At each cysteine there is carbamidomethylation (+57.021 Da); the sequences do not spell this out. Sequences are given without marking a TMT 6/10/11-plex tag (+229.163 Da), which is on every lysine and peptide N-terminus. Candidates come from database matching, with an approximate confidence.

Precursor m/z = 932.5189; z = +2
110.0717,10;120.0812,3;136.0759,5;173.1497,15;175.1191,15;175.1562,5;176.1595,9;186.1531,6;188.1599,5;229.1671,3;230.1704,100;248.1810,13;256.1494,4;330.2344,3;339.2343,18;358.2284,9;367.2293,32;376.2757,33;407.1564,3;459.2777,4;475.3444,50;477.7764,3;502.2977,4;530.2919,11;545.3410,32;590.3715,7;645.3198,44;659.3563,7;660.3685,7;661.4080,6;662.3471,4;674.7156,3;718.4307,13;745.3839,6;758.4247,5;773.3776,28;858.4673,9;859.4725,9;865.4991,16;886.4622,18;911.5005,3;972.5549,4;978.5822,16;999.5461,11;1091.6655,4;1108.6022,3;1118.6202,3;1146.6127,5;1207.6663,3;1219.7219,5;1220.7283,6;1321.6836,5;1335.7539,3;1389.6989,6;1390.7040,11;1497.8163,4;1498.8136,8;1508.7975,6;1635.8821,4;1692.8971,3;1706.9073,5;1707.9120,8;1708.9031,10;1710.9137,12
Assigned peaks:
y1 376.28
y2 475.34
y3 590.37
y4 661.41
y5 718.43
y6 865.50
y7 978.58
y8 1091.67
y9 1219.72
y11 1497.82
b1 367.23
b2 530.29
b3 645.32
b4 773.38
b5 886.46
b6 999.55
b7 1146.61
b10 1389.70
a1 339.23
a2 502.30
a4 745.38
a5 858.47
a7 1118.62
internal-YDQ 407.16
imm H 110.07
imm F 120.08
imm Y 136.08
whole tag 230.17
a5 M+1 859.47
y9 M+1 1220.73
Peptide call: HYDQILFGADVK (confidence 0.99)
Elemental formula: C81[13C]8H136N18[15N]2O23; Theoretical neutral mass: 1863.0296 Da; Precursor error: -3.4 ppm; Bond coverage: 11 of 11; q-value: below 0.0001; Organism: Synechococcus elongatus; Observed mass: 1863.023 Da; Residues the ladder does not order: none

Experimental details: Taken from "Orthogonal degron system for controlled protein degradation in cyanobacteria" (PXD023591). This sample is of Synechococcus elongatus PCC 7942 = FACHB-805 origin. Sample conditions: strain: PCC 7942; method: TMT labelling, nanoLC-MS/MS Q Exactive HF-X, HCD DDA; mixed conditions: uninduced, 2 h induced, 4 h induced degron system (3 replicates each). Digestion: trypsin.